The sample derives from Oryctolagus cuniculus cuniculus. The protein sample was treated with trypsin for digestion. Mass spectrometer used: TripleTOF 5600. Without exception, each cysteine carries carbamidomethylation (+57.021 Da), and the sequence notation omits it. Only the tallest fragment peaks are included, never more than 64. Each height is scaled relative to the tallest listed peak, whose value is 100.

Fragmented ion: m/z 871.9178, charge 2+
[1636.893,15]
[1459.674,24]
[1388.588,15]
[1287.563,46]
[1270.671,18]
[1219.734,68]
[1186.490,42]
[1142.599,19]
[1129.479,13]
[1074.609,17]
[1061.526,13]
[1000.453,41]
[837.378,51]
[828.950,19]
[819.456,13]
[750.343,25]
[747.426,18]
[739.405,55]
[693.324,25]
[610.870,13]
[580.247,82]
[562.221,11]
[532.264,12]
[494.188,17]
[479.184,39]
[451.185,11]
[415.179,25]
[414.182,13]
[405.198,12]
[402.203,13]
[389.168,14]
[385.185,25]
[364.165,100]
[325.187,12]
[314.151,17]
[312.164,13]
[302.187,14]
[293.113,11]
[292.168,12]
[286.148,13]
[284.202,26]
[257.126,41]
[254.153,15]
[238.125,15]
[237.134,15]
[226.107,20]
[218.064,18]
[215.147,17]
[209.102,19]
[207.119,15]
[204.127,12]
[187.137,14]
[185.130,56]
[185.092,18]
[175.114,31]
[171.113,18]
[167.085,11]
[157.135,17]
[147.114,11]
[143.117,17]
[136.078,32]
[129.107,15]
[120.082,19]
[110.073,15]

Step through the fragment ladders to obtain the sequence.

Precursor: m/z 871.9178; charge: 2+; neutral mass: 1741.821 Da.

Start at 19.018 (water plus a proton) and follow the y series from the C-terminus:
y1 147.114: +128.096 = K
y3 364.165: +217.051 = a gap, perhaps C(+57.02) + G
y4 479.184: +115.019 = D
y5 580.247: +101.063 = T
y6 693.324: +113.077 = L/I
y7 750.343: +57.019 = G
y8 837.378: +87.035 = S
y9 1000.453: +163.075 = Y
y10 1129.479: +129.026 = E
y11 1186.490: +57.011 = G
y13 1388.588: +202.098 = a mass that would fit T + T
Subtract the last y ion from the whole peptide (MH+): 354.24 = a gap, left open

Series: b; read from: N-terminus; start: a proton (1.007):
b2 185.130: +184.123 = a gap, perhaps A + L/I
b3 284.202: +99.072 = V

Across the two ladders, b 284.202 to the complement of y 1388.588: 71.05 = A

That gives <gap 184.123>VA<gap 202.098>GEYSGLTD<gap 217.051>K; these steps do not settle the rest. I and L are not distinguished.

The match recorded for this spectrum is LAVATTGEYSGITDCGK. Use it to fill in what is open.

184.123 Da is LA, whose residues add up to 184.121.
202.098 Da is TT, whose residues add up to 202.095.
217.051 Da is C[+57.0215]G, whose residues add up to 217.052.
Calculated mass 1741.819 Da; observed 1741.821 Da.

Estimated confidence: 99%
Fragment assignments: 147.114 [y1], 364.165 [y3], 479.184 [y4], 580.247 [y5], 693.324 [y6], 750.343 [y7], 837.378 [y8], 1000.453 [y9], 1129.479 [y10], 1186.490 [y11], 1287.563 [y12], 1388.588 [y13], 185.130 [b2], 284.202 [b3], 562.221 [y5-H2O], 157.135 [a2], 143.117 [int. AV-CO], 171.113 [int. AV], 293.113 [int. EY], 389.168 [int. TTGE], 451.185 [int. TGEY], 136.078 [imm. Y]